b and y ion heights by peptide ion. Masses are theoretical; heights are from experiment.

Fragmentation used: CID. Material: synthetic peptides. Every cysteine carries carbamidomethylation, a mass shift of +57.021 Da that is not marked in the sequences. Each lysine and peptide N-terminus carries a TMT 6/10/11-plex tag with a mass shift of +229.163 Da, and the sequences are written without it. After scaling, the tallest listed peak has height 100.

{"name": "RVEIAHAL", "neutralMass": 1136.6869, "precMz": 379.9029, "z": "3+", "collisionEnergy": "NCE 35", "peaks": [[132.102,9,"y(1)+"],[203.139,19,"y(2)+"],[307.695,6,"b(3)++"],[327.184,9,"y(6)++"],[399.755,19,"b(5)++"],[468.285,100,"b(6)++"],[503.803,70,"b(7)++"]]}

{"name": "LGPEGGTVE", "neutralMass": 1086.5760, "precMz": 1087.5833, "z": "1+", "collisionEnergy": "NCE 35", "peaks": [[343.254,9,"b(1)+"],[400.276,11,"b(2)+"],[497.328,3,"b(3)+"],[626.371,53,"b(4)+"],[683.393,18,"b(5)+"],[688.315,9,"y(7)+"],[740.414,22,"b(6)+"],[745.336,29,"y(8)+"],[841.462,65,"b(7)+"],[940.530,100,"b(8)+"]]}

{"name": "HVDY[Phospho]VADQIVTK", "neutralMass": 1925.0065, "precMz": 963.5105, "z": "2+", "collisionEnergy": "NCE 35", "peaks": [[367.229,21,"b(1)+"],[376.276,45,"y(1)+"],[466.298,26,"b(2)+"],[466.784,3,"y(6)++"],[477.323,41,"y(2)+"],[497.733,1,"b(6)++"],[555.247,3,"b(7)++"],[576.392,35,"y(3)+"],[581.324,70,"b(3)+"],[619.276,5,"b(8)++"],[673.352,6,"y(9)++"],[675.818,4,"b(9)++"],[689.476,18,"y(4)+"],[725.352,3,"b(10)++"],[730.865,4,"y(10)++"],[775.876,10,"b(11)++"],[780.400,2,"y(11)++"],[817.534,90,"y(5)+"],[824.354,18,"b(4)+"],[923.423,95,"b(5)+"],[932.561,95,"y(6)+"],[994.460,15,"b(6)+"],[1003.599,25,"y(7)+"],[1102.667,12,"y(8)+"],[1109.487,100,"b(7)+"],[1237.545,14,"b(8)+"],[1345.697,59,"y(9)+"],[1350.629,35,"b(9)+"],[1449.698,34,"b(10)+"],[1460.724,27,"y(10)+"],[1550.745,10,"b(11)+"],[1559.792,17,"y(11)+"]]}

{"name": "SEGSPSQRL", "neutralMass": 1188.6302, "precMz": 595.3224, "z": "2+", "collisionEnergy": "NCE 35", "peaks": [[288.203,3,"y(2)+"],[317.202,12,"b(1)+"],[416.262,4,"y(3)+"],[446.245,46,"b(2)+"],[503.266,20,"b(3)+"],[529.775,100,"b(8)++"],[590.298,16,"b(4)+"],[600.346,8,"y(5)+"],[687.378,7,"y(6)+"],[744.400,54,"y(7)+"],[774.383,21,"b(6)+"],[873.442,16,"y(8)+"],[902.442,25,"b(7)+"]]}

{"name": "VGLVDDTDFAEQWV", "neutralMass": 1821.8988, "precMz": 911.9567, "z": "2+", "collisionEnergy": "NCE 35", "peaks": [[304.166,17,"y(2)+"],[329.239,17,"b(1)+"],[499.344,17,"b(3)+"],[561.267,17,"y(4)+"],[598.413,42,"b(4)+"],[632.304,83,"y(5)+"],[713.440,25,"b(5)+"],[779.372,17,"y(6)+"],[828.466,17,"b(6)+"],[894.399,100,"y(7)+"],[929.514,25,"b(7)+"],[1044.541,42,"b(8)+"],[1191.609,67,"b(9)+"],[1225.501,8,"y(10)+"],[1262.647,75,"b(10)+"],[1391.689,42,"b(11)+"],[1494.675,8,"y(13)+"],[1519.748,92,"b(12)+"]]}

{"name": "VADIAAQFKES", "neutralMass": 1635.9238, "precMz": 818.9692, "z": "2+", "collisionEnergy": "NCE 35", "peaks": [[329.239,15,"b(1)+"],[400.276,12,"b(2)+"],[505.279,1,"y(7)++"],[515.303,100,"b(3)+"],[592.350,12,"y(3)+"],[628.387,24,"b(4)+"],[699.424,27,"b(5)+"],[701.927,43,"b(9)++"],[739.419,23,"y(4)+"],[766.448,76,"b(10)++"],[770.461,18,"b(6)+"],[867.477,13,"y(5)+"],[898.520,17,"b(7)+"],[938.514,31,"y(6)+"],[1009.552,38,"y(7)+"],[1045.588,8,"b(8)+"],[1122.636,73,"y(8)+"],[1237.663,13,"y(9)+"],[1308.700,29,"y(10)+"]]}